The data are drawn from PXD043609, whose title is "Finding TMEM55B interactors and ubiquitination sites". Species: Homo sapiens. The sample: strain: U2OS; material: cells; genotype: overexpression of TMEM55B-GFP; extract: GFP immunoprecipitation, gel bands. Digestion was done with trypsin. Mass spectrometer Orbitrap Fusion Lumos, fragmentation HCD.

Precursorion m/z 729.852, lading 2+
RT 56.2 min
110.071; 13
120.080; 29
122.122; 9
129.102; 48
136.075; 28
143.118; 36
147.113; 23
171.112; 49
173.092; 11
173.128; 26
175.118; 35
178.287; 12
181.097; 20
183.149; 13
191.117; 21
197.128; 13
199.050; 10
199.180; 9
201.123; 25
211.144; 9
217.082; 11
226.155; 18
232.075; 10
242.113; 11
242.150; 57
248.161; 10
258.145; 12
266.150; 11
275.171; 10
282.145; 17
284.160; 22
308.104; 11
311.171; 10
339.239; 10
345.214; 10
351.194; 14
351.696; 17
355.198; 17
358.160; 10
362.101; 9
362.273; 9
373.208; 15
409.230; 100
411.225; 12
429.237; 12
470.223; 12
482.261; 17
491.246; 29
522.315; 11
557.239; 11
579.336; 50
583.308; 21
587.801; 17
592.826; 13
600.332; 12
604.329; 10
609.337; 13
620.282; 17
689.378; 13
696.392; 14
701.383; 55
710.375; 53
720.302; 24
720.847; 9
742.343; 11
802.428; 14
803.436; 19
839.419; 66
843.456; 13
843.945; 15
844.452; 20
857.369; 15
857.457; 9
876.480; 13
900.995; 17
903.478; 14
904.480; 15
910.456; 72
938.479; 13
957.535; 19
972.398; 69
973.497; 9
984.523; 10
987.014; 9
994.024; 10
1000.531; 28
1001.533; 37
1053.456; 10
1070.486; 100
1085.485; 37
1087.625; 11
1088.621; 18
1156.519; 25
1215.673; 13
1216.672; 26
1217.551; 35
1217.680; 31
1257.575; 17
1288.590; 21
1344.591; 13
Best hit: GLAFC(cam)AEMGLPHR
P(correct): 0.99
Modifications: carbamidomethylation on C5
Elemental formula: C63H99N19O17S2
Explained intensity: 35%
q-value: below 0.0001
From protein: Teneurin-3 (TENM3, Q9P273)
Residues: 96-108
Taxon: Homo sapiens
Neutral mass: 1457.689 Da
Residues the ladder does not order: G1-L2, P11-H12
Interpreted peaks:
409.230,y3+
1070.486,y9+
910.456,y8+
839.419,y7+
242.150,b3+
710.375,y6+
579.336,y5+
171.112,b2+
143.118,a2+
175.118,y1+
1217.551,y10+
120.080,Imm-F
1288.590,y11+
620.282,b6+
110.071,Imm-H
522.315,y4+
1053.456,y9-NH3+
720.847,parent-H2O++